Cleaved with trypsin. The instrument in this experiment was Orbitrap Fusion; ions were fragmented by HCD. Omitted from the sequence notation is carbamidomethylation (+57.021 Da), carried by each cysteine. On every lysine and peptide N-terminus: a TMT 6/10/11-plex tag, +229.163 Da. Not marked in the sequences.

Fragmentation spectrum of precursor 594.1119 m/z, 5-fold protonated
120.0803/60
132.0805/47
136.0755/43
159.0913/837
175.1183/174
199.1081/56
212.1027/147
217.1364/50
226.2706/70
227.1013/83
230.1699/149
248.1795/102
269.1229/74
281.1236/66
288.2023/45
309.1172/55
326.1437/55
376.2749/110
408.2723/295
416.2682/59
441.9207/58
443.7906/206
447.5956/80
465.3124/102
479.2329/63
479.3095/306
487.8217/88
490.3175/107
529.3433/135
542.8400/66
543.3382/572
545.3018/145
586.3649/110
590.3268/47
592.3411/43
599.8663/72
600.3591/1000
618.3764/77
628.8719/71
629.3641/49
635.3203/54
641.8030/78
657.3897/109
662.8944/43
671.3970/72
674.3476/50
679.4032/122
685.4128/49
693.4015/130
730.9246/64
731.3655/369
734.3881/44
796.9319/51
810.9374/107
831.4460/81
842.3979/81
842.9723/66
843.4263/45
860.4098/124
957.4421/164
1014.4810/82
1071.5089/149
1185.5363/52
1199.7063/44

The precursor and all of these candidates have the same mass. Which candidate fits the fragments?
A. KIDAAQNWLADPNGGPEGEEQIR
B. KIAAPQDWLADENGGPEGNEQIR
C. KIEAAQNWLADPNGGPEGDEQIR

The answer is A.

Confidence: very high, 99%
Interpreted peaks: {"159.0913": "Imm-W", "175.1183": "y1", "199.1081": "internal PE-CO", "212.1027": "internal PN", "227.1013": "internal PE", "230.1699": "intact tag", "269.1229": "internal PNG", "288.2023": "y2", "326.1437": "internal PNGG", "408.2723": "b3++", "443.7906": "b4++", "479.2329": "y8++", "479.3095": "b5++", "543.3382": "b6++", "545.3018": "y4", "600.3591": "b7++", "641.8030": "y12++", "674.3476": "y5", "693.4015": "b8++", "731.3655": "y6", "842.3979": "y7-H2O", "842.9723": "b11++", "860.4098": "y7", "1014.4810": "y9", "1071.5089": "y10", "1185.5363": "y11", "1199.7063": "b7"}